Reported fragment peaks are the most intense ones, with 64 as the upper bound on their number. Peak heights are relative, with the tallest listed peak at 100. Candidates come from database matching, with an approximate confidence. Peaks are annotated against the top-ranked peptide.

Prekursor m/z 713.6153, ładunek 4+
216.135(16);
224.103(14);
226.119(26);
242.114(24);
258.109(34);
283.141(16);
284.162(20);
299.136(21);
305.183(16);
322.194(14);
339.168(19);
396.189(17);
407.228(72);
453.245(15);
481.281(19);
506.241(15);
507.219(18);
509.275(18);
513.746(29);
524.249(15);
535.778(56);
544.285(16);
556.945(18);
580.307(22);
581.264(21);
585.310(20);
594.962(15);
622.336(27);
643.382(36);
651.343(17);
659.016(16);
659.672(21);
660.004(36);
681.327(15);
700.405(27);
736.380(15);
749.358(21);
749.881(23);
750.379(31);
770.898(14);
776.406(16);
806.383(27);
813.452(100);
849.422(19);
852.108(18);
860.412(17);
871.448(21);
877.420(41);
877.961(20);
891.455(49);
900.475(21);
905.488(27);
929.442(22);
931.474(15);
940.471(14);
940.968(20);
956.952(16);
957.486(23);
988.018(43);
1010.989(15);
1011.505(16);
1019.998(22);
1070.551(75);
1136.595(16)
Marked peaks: none made
Best match: unassigned
Observed mass: 2850.432 Da

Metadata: Experimental condition: material: bone; organism: Xiphias gladius (swordfish); extract: EDTA-decalcified, heat-gelatinized collagen, trypsin digest. Cleaved with trypsin. Mass spectrometer: Q Exactive. Fragmentation method: HCD.